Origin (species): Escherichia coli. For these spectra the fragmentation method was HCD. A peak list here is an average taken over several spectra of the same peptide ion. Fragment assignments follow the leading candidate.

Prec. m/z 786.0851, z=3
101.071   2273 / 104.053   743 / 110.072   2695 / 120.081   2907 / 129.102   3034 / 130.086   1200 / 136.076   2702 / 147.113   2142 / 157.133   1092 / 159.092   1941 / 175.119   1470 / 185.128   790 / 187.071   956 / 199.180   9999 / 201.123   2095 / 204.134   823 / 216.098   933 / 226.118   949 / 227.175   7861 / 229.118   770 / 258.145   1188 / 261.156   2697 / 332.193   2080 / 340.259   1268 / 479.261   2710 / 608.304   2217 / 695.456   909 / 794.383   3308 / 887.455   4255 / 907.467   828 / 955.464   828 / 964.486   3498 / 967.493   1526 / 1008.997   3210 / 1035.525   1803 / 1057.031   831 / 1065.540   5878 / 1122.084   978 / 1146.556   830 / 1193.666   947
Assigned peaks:
* 101.071 = Q immonium
* 120.081 = F immonium
* 129.102 = y1-H2O
* 130.086 = y1-NH3
* 147.113 = y1
* 157.133 = int(LA-CO)
* 159.092 = W immonium
* 185.128 = int(LA)
* 199.180 = a2
* 204.134 = y2
* 216.098 = int(QS)
* 227.175 = b2
* 261.156 = y3
* 332.193 = y4
* 340.259 = b3
* 479.261 = y5
* 608.304 = y6
* 695.456 = b6
* 794.383 = y7
* 907.467 = y8
* 964.486 = y9
* 1008.997 = y19 2+
* 1035.525 = y10
* 1057.031 = y20-NH3 2+
* 1065.540 = y20 2+
* 1122.084 = y21 2+
* 1146.556 = y11-NH3
* 1193.666 = b11
Assignment: ILLAQRPAQSDQAGLWEFAGGK
How sure: 99%
Modified residues: none
Elemental formula: C106H166N30O31
Theoretical neutral mass: 2355.2335 Da
Explained intensity: 77%
Backbone bonds with an ion: 15 of 21
From protein: CTP pyrophosphohydrolase (nudG, P77788)
Protein's organism: Escherichia coli
Order not shown by the fragments: A4-R6, P7-D11